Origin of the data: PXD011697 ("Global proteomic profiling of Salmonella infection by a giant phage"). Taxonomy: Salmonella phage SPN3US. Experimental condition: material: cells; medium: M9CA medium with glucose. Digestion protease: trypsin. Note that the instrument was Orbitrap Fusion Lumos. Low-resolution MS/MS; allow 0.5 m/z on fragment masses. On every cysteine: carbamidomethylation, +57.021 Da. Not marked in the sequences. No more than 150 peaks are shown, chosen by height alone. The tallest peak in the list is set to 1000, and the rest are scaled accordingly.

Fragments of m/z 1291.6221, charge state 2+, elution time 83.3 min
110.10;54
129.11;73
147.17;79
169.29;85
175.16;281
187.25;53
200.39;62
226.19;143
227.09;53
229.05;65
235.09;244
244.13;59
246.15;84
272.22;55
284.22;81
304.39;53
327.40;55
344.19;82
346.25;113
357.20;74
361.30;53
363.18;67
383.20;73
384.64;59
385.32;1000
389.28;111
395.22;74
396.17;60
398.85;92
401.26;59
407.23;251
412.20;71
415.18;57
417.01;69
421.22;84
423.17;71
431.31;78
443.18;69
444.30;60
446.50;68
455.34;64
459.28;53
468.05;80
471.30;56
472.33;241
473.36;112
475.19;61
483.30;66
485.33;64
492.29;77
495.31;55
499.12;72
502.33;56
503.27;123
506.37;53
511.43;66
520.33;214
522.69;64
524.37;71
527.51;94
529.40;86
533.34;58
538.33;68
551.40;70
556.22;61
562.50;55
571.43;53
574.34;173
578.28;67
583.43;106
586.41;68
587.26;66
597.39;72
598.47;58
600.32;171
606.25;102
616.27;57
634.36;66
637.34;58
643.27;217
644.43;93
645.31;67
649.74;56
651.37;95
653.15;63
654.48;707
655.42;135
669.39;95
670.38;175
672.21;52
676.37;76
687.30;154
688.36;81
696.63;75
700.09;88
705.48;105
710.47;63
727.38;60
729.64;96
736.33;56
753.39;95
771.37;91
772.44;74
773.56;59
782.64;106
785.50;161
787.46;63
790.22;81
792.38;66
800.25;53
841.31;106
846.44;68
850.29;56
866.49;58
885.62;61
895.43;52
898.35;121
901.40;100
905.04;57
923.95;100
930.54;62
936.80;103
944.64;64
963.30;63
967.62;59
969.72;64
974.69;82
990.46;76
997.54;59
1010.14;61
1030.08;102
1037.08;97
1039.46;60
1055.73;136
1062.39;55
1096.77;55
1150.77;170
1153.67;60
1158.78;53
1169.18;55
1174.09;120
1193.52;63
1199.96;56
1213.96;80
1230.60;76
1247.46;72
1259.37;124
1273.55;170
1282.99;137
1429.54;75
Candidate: ATPHINAEM(+15.99)GDFADVVLMPGDPLR (0.99)
Monoisotopic mass: 2581.2305 Da
Share of listed intensity explained: 25%
Neutral mass: 2581.230 Da
Fragment matches: 110.10 immonium H, 175.16 y1, 385.32 y3, 389.28 b4-H2O, 407.23 b4, 483.30 y4-NH3, 492.29 a5, 502.33 b5-H2O, 520.33 b5, 616.27 b6-H2O, 634.36 b6, 637.34 y6-NH3, 654.48 y6, 655.42 y6 isotope, 705.48 b7, 785.50 y7, 997.54 y9, 1096.77 y10, 1153.67 b11